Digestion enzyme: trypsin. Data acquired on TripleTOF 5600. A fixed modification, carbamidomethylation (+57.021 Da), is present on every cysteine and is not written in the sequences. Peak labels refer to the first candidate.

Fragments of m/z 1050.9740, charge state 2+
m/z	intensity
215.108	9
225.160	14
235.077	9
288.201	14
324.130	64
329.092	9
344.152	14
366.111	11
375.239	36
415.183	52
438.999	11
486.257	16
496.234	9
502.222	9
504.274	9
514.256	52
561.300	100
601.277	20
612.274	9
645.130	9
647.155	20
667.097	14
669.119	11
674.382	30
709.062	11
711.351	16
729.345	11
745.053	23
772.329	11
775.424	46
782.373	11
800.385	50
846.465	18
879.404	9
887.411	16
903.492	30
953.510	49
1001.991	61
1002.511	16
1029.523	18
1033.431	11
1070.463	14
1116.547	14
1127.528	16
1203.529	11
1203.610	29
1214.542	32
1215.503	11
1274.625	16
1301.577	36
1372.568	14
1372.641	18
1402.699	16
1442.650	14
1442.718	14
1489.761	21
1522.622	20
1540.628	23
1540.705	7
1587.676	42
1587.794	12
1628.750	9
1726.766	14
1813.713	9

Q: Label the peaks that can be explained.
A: 288.201: y2 +LR; 375.239: y3 +S; 504.274: y4 +E; 561.300: y5 +G; 674.382: y6 +L; 775.424: y7 +T; 846.465: y8 +A; 903.492: y9 +G; 1127.528: y11 +GS(ph); 1214.542: y12 +S; 1301.577: y13 +S; 1587.676: y16 +SQA; 879.404: y18^2+ +AV; 415.183: b4; 514.256: b5 +V; 601.277: b6 +S; 729.345: b7 +Q; 800.385: b8 +A; 887.411: b9 +S; 1540.628: b16; 1813.713: b19 +GES; 1029.523: y11-H3PO4; 1116.547: y12-H3PO4; 1203.610: y13-H3PO4; 1274.625: y14-H3PO4; 1402.699: y15-H3PO4; 496.234: b5-H2O; 782.373: b8-H2O; 1442.650: b16-H3PO4; 1522.622: b16-H2O; 1628.750: b18-H3PO4; 486.257: a5; 1001.991: p-H3PO4^2+

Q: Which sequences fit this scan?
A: DVEAVSQASSGS(ph)GATLGESLR, probable

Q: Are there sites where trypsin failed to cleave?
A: No missed sites.

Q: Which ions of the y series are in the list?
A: y2, y3, y4, y5, y6, y7, y8, y9, y11, y12, y13, y16 and y18.

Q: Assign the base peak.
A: m/z: 561.300 | Ion: y5 | Description: the last 5 residues (GESLR), charge 1+